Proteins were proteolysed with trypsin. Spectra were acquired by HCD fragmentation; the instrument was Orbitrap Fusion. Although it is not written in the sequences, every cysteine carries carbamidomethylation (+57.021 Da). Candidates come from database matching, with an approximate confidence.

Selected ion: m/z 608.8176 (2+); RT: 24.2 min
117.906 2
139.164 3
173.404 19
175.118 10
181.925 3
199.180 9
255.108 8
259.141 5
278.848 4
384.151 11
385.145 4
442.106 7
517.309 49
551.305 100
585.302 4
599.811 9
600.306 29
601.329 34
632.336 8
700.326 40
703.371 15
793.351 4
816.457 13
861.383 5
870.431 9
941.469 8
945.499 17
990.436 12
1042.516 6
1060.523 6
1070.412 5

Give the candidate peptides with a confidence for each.
DREIAN[+0.9840]GLATR (99%)

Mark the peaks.
y10(2+) (551.305), y5 (517.309), b6 (700.326), parent-NH3(2+) (600.306), y9 (945.499), y7 (703.371), y8 (816.457), b3-NH3 (384.151), y1 (175.118), b8 (870.431), parent-H2O(2+) (599.811), b2-NH3 (255.108), y6 (632.336), b9 (941.469), b10 (1042.516), y2-NH3 (259.141), b5 (585.302)

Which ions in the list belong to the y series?
y1, y5, y6, y7, y8, y9 and y10.